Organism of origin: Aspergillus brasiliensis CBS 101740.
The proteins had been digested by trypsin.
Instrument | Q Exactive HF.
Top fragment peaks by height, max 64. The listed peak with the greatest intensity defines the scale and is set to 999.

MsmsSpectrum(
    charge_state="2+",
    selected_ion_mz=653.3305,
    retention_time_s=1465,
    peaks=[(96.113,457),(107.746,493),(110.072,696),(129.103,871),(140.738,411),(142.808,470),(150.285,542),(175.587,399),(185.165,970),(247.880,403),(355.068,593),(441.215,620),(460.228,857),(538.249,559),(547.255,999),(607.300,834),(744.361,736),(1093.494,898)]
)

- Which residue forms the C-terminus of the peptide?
  It is arginine (R).

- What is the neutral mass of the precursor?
  1304.646 Da, obtained as 2 × (m/z − 1.00728).

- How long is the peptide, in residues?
  Peptide length = 11 residues.

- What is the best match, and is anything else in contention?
  VIPDHHFPGMR
Match probability: 99%

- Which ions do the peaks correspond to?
  y4 (460.23), y5 (607.30), y6 (744.36), y7^2+ (441.22), y9 (1093.49), y9^2+ (547.26), y9-H2O^2+ (538.25), a2 (185.17), Imm-H (110.07)

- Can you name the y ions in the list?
  y4, y5, y6, y7 and y9.

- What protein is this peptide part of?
  Catalase (ASPBRDRAFT_35995, A0A1L9UYS1), residues 591 to 601.